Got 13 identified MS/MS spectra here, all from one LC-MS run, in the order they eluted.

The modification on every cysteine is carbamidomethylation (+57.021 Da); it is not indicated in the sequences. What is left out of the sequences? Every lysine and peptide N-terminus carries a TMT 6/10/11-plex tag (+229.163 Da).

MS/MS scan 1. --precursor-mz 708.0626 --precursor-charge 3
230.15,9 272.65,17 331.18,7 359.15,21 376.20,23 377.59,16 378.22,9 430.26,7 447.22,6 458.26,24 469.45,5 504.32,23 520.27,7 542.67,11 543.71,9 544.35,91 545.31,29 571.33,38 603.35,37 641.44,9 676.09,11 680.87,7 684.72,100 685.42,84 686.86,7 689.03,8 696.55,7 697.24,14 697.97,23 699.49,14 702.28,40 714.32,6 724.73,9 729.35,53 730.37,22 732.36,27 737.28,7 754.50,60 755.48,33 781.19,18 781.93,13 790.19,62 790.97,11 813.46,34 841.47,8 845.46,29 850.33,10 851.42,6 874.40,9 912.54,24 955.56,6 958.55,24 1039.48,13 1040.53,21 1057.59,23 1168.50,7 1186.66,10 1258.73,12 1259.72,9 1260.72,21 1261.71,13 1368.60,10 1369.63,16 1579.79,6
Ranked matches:
* ECPIPNVQNSPIPAK, almost certain, 99%
Chemical formula: C88[13C]8H158N22[15N]2O27S; Share of listed intensity explained: 51%; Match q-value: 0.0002; Order taken from the database: C2-I4, P5-V7, P11-I12
Peak annotations: y3^2 (272.65); a1 (331.18); b1 (359.15); y1 (376.20); y5^2 (378.22); y2-NH3 (430.26); y2 (447.22); y7-H2O^2 (469.45); b7^2 (520.27); y8^2 (542.67); y3 (544.35); y3+i (545.31); b9^2 (641.44); b10-H2O^2 (676.09); b10^2 (684.72); y11^2 (697.24); prec-H2O^3 (702.28); b4 (729.35); b4+i (730.37); y5 (754.50); y5+i (755.48); b12^2 (790.19); y6 (841.47); b14^2 (874.40); y7 (955.56); b7 (1039.48); b10 (1368.60)

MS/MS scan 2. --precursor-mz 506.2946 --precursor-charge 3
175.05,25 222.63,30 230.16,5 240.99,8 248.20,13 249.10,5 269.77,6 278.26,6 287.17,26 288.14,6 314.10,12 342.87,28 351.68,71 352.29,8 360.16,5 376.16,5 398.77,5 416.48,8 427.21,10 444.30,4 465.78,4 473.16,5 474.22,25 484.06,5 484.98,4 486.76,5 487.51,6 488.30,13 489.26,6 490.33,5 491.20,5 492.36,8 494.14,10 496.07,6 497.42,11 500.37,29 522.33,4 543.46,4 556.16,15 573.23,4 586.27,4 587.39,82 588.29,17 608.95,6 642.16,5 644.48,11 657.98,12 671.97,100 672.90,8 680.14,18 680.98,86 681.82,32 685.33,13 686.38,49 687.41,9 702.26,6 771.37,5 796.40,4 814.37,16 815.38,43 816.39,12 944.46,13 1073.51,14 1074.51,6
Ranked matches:
* LMLVEEELRR, almost certain, 99%
Chemical formula: C63[13C]4H118N17[15N]O19S; Share of listed intensity explained: 63%; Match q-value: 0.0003; Order taken from the database: L1-M2, L8-R9
Peak annotations: y1 (175.05); y3^2 (222.63); y4^2 (287.17); y2-NH3 (314.10); y5^2 (351.68); y6^2 (416.48); y3-NH3 (427.21); y3 (444.30); y7^2 (465.78); b2 (474.22); prec-H2O^3 (500.37); y8^2 (522.33); y4-NH3 (556.16); y4 (573.23); b3 (587.39); b3+i (588.29); b9^2 (671.97); y5-NH3 (685.33); b4 (686.38); b4+i (687.41); y5 (702.26); y6-NH3 (814.37); b5 (815.38); b5+i (816.39); b6 (944.46); b7 (1073.51); b7+i (1074.51)

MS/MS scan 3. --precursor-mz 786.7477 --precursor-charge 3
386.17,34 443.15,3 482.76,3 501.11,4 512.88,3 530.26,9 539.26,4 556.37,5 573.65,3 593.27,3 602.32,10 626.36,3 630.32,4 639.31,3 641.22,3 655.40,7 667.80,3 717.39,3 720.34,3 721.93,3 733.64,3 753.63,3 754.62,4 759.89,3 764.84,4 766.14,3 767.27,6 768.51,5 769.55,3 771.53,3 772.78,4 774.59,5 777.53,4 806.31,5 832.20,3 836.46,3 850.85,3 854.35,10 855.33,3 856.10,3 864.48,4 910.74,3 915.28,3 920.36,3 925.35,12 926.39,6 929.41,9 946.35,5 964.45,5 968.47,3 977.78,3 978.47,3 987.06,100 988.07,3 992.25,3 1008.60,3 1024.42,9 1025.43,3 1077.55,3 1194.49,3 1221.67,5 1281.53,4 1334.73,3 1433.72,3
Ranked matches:
* LAQTYGTLSGLVASHEDPNR, almost certain, 99%
Chemical formula: C99[13C]4H165N28[15N]O34; Share of listed intensity explained: 67%; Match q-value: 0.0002; Order taken from the database: A2-Y5, G6-T7, P18-R20
Peak annotations: y3 (386.17); y4 (501.11); b8-H2O^2 (530.26); b10-H2O^2 (602.32); b4-NH3 (626.36); y5 (630.32); y12^2 (641.22); b11^2 (667.80); b12^2 (717.39); y6 (767.27); b5 (806.31); y7 (854.35); y7+i (855.33); y8 (925.35); y8+i (926.39); b16^2 (929.41); b7 (964.45); b17^2 (987.06); y19^2 (1008.60); y9 (1024.42); y9+i (1025.43); b8 (1077.55); y11 (1194.49); b10 (1221.67); y12 (1281.53); b11 (1334.73); b12 (1433.72)

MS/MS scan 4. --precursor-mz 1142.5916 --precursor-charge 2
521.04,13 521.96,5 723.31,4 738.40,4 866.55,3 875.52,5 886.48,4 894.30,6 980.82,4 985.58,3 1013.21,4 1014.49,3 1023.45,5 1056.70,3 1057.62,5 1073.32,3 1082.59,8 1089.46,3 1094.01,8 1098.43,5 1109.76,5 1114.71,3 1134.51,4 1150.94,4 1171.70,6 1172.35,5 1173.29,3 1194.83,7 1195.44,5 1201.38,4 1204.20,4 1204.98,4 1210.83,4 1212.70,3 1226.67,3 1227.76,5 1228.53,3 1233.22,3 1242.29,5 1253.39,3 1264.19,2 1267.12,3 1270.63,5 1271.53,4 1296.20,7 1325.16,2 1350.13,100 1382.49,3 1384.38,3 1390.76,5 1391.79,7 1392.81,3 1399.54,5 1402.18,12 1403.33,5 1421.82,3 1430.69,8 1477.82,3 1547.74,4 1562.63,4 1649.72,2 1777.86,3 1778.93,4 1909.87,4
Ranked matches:
* YSEEGVYNVQYSFIK, highly likely, 90%
Chemical formula: C101[13C]8H160N20[15N]2O31; Share of listed intensity explained: 14%; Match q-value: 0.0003; Order taken from the database: Y1-E4, G5-V6, S12-K15
Peak annotations: y4 (723.31); b4 (738.40); a6 (866.55); y5 (886.48); y6 (1014.49); b7 (1057.62); b8 (1171.70); y8 (1227.76); b9 (1270.63); b9+i (1271.53); y9 (1390.76); b13-H2O (1777.86); b13-NH3 (1778.93)

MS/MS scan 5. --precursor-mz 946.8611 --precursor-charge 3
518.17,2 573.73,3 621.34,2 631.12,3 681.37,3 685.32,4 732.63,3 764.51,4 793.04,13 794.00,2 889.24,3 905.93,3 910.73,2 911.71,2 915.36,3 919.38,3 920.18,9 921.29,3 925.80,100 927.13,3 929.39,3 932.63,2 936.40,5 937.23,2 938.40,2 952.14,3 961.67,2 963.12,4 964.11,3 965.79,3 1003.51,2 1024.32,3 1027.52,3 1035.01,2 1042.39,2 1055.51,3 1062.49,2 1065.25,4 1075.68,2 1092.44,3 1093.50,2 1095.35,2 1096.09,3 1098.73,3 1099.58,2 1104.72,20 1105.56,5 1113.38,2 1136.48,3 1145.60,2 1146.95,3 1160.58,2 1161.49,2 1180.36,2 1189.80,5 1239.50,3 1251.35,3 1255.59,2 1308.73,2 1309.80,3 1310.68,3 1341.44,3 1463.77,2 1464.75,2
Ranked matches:
* EASM[Oxidation]EGIVTIVGLKPETTYAVR, highly likely, 90%
Chemical formula: C120[13C]8H214N28[15N]2O39S; Share of listed intensity explained: 9%; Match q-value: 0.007; Order taken from the database: E1-S3, M4-E5, G6-I7, T9-R22
Peak annotations: b5 (793.04); b5+i (794.00); y15^2 (938.40); b7 (963.12); b7+i (964.11); b8 (1062.49); y19^2 (1161.49)

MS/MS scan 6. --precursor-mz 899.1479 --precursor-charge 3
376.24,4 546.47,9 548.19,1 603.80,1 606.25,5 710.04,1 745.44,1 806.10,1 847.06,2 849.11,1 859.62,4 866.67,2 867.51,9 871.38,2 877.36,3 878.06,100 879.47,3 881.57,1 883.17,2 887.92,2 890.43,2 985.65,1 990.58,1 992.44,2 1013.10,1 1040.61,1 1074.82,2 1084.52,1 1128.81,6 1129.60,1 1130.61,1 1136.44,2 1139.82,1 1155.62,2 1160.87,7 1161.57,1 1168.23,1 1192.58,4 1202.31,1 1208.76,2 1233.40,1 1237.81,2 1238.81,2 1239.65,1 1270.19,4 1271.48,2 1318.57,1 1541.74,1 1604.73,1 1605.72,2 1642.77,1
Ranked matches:
* MGPTELLIEM[Oxidation]EDWKGDK, highly likely, 90%
Chemical formula: C111[13C]12H198N23[15N]3O36S2; Share of listed intensity explained: 9%; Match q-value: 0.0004; Order taken from the database: M1-D12, W13-D16
Peak annotations: y1 (376.24); y5^2 (546.47); b16^2 (1160.87)

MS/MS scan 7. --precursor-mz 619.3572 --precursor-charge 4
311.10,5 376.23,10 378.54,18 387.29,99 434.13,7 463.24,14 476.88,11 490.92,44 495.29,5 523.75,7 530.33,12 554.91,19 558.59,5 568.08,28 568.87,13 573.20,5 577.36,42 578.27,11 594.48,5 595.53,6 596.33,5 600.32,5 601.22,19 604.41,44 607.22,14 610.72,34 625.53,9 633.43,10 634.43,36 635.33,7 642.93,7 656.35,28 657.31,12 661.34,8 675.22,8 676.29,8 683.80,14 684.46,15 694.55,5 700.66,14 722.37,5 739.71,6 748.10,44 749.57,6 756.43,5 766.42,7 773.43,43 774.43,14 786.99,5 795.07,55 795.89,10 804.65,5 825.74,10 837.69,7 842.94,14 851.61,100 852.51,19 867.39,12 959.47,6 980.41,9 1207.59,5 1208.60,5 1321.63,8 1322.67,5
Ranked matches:
* APEEPNIQVNPLGIPVNSK, almost certain, 99%
Chemical formula: C105[13C]8H186N26[15N]2O33; Share of listed intensity explained: 68%; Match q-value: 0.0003; Order taken from the database: A1-E4, P5-N6, P11-L12
Peak annotations: y1 (376.23); y5^2 (387.29); y2 (463.24); b7^2 (490.92); b8^2 (554.91); y3 (577.36); y3+i (578.27); b9-H2O^2 (595.53); b9^2 (604.41); y10-H2O^2 (625.53); y10^2 (634.43); b4 (656.35); b4+i (657.31); b10^2 (661.34); y4 (676.29); y11^2 (683.80); y12^2 (748.10); y5-NH3 (756.43); b12^2 (766.42); y5 (773.43); y5+i (774.43); b13^2 (795.07); y13^2 (804.65); b14^2 (851.61); b6 (867.39); b7 (980.41); b9 (1207.59); b9+i (1208.60); b10 (1321.63); b10+i (1322.67)

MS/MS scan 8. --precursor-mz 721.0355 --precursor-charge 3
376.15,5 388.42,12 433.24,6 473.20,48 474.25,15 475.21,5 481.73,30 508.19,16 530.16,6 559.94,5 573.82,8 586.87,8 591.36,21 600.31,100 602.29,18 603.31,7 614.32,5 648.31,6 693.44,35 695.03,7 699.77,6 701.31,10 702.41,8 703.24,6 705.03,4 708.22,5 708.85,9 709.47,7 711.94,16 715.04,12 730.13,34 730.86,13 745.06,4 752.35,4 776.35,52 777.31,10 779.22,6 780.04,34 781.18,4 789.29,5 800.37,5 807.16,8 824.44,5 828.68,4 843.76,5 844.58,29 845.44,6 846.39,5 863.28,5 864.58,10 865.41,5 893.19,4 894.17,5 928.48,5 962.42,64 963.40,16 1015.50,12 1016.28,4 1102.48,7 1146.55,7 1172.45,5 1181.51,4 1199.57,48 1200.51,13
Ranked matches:
* SAPYQWPSPEAGIELMR, highly likely, 90%
Chemical formula: C95[13C]4H150N23[15N]O28S; Share of listed intensity explained: 53%; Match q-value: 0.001; Order taken from the database: S1-Y4, P9-L15, M16-R17
Peak annotations: b6^2 (481.73); y9^2 (508.19); b8^2 (573.82); y11-H2O^2 (591.36); y11^2 (600.31); b4 (648.31); y12^2 (693.44); y6-NH3 (701.31); prec-H2O^3 (715.04); b5 (776.35); b5+i (777.31); b15^2 (928.48); b6 (962.42); b6+i (963.40); y9 (1015.50); y10 (1102.48); b8 (1146.55); y11 (1199.57); y11+i (1200.51)

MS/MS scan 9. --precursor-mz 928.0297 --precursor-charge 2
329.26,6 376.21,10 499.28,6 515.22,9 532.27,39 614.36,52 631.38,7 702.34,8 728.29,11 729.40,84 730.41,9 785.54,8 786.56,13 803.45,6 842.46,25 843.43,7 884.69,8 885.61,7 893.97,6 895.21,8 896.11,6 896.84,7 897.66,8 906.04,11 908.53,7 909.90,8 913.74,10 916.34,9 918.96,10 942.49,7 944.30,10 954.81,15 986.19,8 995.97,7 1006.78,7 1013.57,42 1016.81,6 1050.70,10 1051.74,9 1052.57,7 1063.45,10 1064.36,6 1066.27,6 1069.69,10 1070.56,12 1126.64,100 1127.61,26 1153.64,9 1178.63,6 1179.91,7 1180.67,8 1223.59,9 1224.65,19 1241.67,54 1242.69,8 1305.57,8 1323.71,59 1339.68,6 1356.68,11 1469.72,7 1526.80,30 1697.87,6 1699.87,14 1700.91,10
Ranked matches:
* VGLDDLPLTAVPPYR, almost certain, 99%
Chemical formula: C83[13C]4H140N19[15N]O24; Share of listed intensity explained: 68%; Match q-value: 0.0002; Order taken from the database: P7-L8, P12-R15
Peak annotations: b1 (329.26); b3 (499.28); y4-NH3 (515.22); y4 (532.27); b4 (614.36); y5 (631.38); y6 (702.34); b5 (729.40); b5+i (730.41); y7-H2O (785.54); y7 (803.45); b6 (842.46); b6+i (843.43); prec-H2O^2 (918.96); y9 (1013.57); b8 (1052.57); y10 (1126.64); y10+i (1127.61); b9 (1153.64); y11-H2O (1223.59); b10 (1224.65); y11 (1241.67); y11+i (1242.69); b11 (1323.71); y12-NH3 (1339.68); y12 (1356.68); y13 (1469.72); y14 (1526.80)

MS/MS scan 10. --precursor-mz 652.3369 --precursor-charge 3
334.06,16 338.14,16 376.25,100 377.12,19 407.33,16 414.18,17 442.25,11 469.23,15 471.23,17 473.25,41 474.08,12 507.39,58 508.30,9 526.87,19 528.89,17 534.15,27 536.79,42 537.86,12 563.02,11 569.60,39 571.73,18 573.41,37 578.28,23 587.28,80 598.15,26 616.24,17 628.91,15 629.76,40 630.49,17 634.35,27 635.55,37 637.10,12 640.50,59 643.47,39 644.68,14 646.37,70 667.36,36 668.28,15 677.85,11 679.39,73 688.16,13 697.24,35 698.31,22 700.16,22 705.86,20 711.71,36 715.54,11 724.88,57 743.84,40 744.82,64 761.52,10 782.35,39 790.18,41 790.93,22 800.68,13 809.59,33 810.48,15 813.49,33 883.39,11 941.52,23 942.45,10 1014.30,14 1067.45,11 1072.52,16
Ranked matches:
* LEDIIQMTDCMK, almost certain, 99%
Chemical formula: C77[13C]8H145N17[15N]2O26S3; Share of listed intensity explained: 41%; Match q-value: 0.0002; Order taken from the database: L1-I5
Peak annotations: y1 (376.25); y1+i (377.12); y5^2 (442.25); b6^2 (471.23); y2 (507.39); y2+i (508.30); b7^2 (536.79); y7^2 (571.73); b8-H2O^2 (578.28); b3 or b8^2 (587.28); prec-H2O^3 (646.37); y3 (667.36); y3+i (668.28); b10^2 (724.88); y4 (782.35); b11^2 (790.18); b5 (813.49); y5 (883.39); b6 (941.52); b6+i (942.45); b7 (1072.52)

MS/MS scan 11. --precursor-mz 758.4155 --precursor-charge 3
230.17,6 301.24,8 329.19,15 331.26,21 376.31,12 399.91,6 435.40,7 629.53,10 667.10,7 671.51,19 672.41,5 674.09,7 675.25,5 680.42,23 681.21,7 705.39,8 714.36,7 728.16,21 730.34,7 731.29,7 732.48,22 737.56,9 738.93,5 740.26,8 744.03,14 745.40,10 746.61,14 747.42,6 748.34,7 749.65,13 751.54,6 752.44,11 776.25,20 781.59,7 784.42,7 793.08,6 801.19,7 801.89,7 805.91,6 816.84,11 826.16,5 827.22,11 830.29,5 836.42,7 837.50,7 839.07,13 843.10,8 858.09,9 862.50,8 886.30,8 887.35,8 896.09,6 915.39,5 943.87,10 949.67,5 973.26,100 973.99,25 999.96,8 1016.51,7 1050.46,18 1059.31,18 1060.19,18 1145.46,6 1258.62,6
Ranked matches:
* VPASMTAEELTLEILDRR, almost certain, 99%
Chemical formula: C95[13C]4H170N25[15N]O32S; Share of listed intensity explained: 40%; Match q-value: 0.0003; Order taken from the database: P2-A7, L12-I14, L15-D16
Peak annotations: a1 (301.24); b1 (329.19); y2 (331.26); y10^2 (629.53); b11-H2O^2 (671.51); b11^2 (680.42); b12-H2O^2 (728.16); prec-H2O^3 (752.44); y6-NH3 (784.42); b14^2 (858.09); b7 (887.35); y17^2 (973.26); b8 (1016.51); b17^2 (1050.46); b9 (1145.46); b10 (1258.62)

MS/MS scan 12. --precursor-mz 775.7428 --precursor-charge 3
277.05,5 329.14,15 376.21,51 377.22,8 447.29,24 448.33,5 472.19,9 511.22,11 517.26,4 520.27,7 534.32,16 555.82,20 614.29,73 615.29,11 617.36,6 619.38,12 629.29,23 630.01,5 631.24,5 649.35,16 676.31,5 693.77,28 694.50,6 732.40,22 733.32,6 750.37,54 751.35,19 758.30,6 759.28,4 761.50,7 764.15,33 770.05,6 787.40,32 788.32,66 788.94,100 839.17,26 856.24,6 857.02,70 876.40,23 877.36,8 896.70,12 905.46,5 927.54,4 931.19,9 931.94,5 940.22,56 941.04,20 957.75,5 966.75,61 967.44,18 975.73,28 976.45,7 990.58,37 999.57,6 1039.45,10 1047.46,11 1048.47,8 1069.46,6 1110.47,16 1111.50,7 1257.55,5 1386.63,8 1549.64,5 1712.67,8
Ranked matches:
* LEFPAPYWDNITDSAK, almost certain, 99%
Chemical formula: C103[13C]8H163N21[15N]2O31; Share of listed intensity explained: 44%; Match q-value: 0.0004; Order taken from the database: L1-E2, P4-A5, P6-Y7, D9-I11
Peak annotations: y1 (376.21); y1+i (377.22); y2 (447.29); y2+i (448.33); b2 (472.19); y3-NH3 (517.26); y3 (534.32); b8^2 (617.36); b3 (619.38); y4 (649.35); y5 (750.37); y5+i (751.35); b5 (787.40); b11^2 (788.32); b12^2 (839.17); b13^2 (896.70); y14^2 (927.54); b14-H2O^2 (931.19); b14^2 (940.22); b15-H2O^2 (966.75); b15^2 (975.73); b7 (1047.46); b7+i (1048.47)

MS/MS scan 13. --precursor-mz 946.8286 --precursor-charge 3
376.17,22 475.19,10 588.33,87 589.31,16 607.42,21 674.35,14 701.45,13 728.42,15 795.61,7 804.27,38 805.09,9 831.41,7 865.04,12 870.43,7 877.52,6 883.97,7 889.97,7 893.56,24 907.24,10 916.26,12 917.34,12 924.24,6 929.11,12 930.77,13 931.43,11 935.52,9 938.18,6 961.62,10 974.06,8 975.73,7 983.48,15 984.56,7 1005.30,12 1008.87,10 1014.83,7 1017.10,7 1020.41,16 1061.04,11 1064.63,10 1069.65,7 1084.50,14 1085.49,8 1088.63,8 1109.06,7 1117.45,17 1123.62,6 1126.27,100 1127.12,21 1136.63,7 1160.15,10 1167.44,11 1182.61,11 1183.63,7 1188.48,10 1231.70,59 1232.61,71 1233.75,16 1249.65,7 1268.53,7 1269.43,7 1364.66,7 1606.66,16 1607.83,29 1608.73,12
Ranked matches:
* GQDGSPVITFPDYPAFSEIPDK, almost certain, 99%
Chemical formula: C125[13C]8H198N26[15N]2O40; Share of listed intensity explained: 59%; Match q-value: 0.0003; Order taken from the database: G1-S5, P6-V7, P11-Y13, P14-A15, P20-D21
Peak annotations: y1 (376.17); y3 (588.33); y3+i (589.31); b5 (674.35); y4 (701.45); y12^2 or b13^2 (804.27); b7 (870.43); y6 (917.34); b16^2 (961.62); b8 (983.48); b8+i (984.56); b17^2 (1005.30); y7 (1064.63); b18^2 (1069.65); b9 (1084.50); b9+i (1085.49); b19^2 (1126.27); b10 (1231.70); y9 (1232.61); y9+i (1233.75); b13 (1606.66); y12 (1607.83); y12+i (1608.73)

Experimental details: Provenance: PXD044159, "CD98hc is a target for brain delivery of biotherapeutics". The sample was obtained from Homo sapiens. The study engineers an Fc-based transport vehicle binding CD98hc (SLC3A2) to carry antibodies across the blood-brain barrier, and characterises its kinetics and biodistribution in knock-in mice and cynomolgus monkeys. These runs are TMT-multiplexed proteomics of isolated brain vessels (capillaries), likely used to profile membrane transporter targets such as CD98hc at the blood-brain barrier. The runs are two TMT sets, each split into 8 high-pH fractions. Digestion protease: trypsin. Setup: Orbitrap Fusion, CID. MS2 resolution: low (0.5 m/z tolerance).